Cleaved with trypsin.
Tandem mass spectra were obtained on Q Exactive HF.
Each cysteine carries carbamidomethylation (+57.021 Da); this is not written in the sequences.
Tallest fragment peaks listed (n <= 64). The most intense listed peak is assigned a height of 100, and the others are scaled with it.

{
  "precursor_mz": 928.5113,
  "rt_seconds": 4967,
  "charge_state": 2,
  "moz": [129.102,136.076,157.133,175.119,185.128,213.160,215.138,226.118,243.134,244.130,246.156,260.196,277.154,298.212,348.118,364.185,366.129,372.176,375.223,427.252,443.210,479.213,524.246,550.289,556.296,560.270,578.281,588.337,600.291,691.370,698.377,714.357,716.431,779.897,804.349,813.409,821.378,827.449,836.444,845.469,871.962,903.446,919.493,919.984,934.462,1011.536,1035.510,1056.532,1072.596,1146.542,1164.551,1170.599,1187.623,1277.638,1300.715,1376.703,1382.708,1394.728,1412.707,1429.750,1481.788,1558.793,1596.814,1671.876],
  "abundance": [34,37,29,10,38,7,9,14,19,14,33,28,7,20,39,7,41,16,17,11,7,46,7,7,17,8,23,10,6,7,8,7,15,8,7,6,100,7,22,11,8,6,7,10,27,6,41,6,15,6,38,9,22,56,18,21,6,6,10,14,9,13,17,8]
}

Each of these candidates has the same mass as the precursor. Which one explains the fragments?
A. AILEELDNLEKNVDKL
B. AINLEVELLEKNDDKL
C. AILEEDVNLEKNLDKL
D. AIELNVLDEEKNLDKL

A, namely AILEELDNLEKNVDKL. The b and y ion matches total 21 for A, 7 for B, 14 for C and 9 for D.

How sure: 0.90
Marked peaks: 157.133 -> a_2; 185.128 -> b_2; 260.196 -> y_2; 298.212 -> b_3; 372.176 -> LEE internal; 375.223 -> y_3; 427.252 -> b_4; 556.296 -> b_5; 588.337 -> y_5; 716.431 -> y_6; 779.897 -> y_13^2; 836.444 -> y_14^2; 845.469 -> y_7; 919.493 -> precursor-H2O^2; 919.984 -> precursor-NH3^2; 1011.536 -> b_9; 1072.596 -> y_9; 1170.599 -> y_10-NH3; 1187.623 -> y_10; 1300.715 -> y_11; 1382.708 -> b_12; 1412.707 -> y_12-NH3; 1429.750 -> y_12; 1481.788 -> b_13; 1558.793 -> y_13; 1596.814 -> b_14; 1671.876 -> y_14